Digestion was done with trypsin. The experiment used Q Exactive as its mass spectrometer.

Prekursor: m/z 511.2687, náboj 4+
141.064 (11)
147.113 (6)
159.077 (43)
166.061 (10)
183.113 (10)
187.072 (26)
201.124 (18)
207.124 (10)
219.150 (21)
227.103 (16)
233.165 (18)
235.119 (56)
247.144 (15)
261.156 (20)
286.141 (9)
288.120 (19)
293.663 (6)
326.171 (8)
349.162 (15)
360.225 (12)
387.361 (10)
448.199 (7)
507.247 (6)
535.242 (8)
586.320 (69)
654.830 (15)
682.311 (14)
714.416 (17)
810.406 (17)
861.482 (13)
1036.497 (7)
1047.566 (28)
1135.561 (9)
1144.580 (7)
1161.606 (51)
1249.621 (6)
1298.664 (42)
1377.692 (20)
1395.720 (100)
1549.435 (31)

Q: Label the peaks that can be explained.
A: 147.113 y1+, 261.156 y2+, 360.225 y3+, 586.320 y5+, 293.663 y5++, 714.416 y6+, 861.482 y7+, 1047.566 y8+, 1161.606 y9+, 1298.664 y10+, 1395.720 y11+, 159.077 b2+, 288.120 b3+, 1144.580 y9-NH3+, 141.064 b2-H2O+, 187.072 internal GE, 207.124 internal PH-CO, 219.150 internal VF-CO, 227.103 internal PE, 235.119 internal PH, 247.144 internal VF, 286.141 internal GEV, 326.171 internal PEV, 349.162 internal PHN, 448.199 internal NWF, 535.242 internal PHNW, 682.311 internal PHNWF, 810.406 internal PHNWFK

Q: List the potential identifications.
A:
- TGEVFIPHNWFKPEVNK 99%

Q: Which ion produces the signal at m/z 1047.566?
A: The m/z 1047.566 peak is y8+, meaning the last 8 residues (WFKPEVNK), charge 1+.

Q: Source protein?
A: DUF2846 domain-containing protein (FUT82_07675, A0A0B7GV89, Treponema phagedenis), residues 71 to 87.